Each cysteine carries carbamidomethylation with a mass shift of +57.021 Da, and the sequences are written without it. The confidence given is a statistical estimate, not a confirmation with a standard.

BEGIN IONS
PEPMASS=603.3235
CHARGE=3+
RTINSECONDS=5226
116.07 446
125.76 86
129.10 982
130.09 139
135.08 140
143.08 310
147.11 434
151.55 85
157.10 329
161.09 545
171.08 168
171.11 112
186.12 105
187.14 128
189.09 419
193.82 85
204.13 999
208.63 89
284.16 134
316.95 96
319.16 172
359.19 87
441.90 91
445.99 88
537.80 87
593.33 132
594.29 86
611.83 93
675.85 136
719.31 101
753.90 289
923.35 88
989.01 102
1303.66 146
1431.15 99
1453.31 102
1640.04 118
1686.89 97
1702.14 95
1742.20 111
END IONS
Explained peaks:
147.11: y1 +K
204.13: y2 +G
319.16: y3 +D
537.80: y10(2+)
675.85: y12(2+) +EF
753.90: y14(2+) +GV
189.09: b2 +ST
359.19: b4 +IG
129.10: y1-H2O
130.09: y1-NH3
186.12: y2-H2O
171.08: b2-H2O
284.16: b3-H2O
161.09: a2
157.10: internal GV
171.11: internal IG
Likeliest peptide: STIGVEFATRSIQVDGK - 99%
Chemical formula: C78H130N22O27
Theoretical neutral mass: 1806.9476 Da
Precursor mass error: +0.6 ppm
Intensity explained: 63%
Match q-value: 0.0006
Measured neutral mass: 1806.949 Da
Stretches of unproven order: S1-T2, E6-F7, A8-V14

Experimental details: Source organism: Mus musculus. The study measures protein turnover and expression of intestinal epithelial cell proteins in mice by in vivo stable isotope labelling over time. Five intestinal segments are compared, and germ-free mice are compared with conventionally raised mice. Experimental condition: fraction: SAX fraction pH 11. Digested with trypsin. Peptides were fragmented with HCD.